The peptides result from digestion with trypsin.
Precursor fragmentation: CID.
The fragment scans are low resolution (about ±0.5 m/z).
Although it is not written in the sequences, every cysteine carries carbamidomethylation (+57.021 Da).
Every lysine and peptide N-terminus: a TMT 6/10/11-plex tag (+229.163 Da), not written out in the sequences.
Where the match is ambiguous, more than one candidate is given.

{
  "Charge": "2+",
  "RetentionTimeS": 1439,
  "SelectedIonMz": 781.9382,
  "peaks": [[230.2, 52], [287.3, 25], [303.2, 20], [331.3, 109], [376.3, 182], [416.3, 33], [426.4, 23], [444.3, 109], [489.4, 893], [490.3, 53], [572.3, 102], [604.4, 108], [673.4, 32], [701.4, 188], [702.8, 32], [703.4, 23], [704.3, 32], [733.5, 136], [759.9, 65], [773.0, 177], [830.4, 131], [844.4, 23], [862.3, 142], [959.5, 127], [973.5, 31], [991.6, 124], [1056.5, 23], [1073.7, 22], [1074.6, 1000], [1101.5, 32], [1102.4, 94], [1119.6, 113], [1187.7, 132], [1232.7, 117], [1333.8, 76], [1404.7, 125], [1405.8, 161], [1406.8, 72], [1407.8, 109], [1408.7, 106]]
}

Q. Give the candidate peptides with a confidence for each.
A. TIQEEEDIK
Estimated confidence: firm

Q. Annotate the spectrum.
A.
303.2,a1
331.3,b1
376.3,y1
416.3,a2
426.4,b2-H2O
444.3,b2
489.4,y2
490.3,y2 isotope
572.3,b3
604.4,y3
673.4,a4
701.4,b4
733.5,y4
773.0,prec-H2O^2+
830.4,b5
844.4,y5-H2O
862.3,y5
959.5,b6
973.5,y6-H2O
991.6,y6
1056.5,b7-H2O
1074.6,b7
1101.5,y7-H2O
1119.6,y7
1187.7,b8
1232.7,y8

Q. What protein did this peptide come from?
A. Protein SLFN14 (Slfn14, V9GXG1, Mus musculus), residues 165 to 173; it is shared, with other genes numbering 2.

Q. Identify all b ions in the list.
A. b1, b2, b3, b4, b5, b6, b7 and b8.